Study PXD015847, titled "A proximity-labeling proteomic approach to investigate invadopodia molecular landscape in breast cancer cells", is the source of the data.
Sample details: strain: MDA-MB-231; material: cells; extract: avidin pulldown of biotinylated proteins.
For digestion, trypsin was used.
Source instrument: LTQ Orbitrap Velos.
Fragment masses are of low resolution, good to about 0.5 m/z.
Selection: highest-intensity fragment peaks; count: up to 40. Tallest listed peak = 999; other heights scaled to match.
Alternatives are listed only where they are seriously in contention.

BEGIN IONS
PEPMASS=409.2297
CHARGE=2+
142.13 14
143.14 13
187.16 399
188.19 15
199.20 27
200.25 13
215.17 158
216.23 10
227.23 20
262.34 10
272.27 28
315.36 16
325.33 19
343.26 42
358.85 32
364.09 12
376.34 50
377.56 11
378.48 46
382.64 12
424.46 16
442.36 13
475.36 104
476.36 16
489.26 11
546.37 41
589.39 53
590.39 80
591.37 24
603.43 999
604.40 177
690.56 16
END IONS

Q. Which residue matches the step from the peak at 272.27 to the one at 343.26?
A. A difference of 70.99 is observed; it matches alanine (A), residue mass 71.04.

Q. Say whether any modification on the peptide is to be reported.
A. No modifications to list.

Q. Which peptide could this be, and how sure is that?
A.
1. TIGAVNSR, 99%

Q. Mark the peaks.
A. a2+ at 187.16, b2+ at 215.17, b3+ at 272.27, b4+ at 343.26, y7++ at 358.85, y3+ at 376.34, b5+ at 442.36, y4+ at 475.36, y4+ isotope at 476.36, y5+ at 546.37, y6+ at 603.43, y6+ isotope at 604.40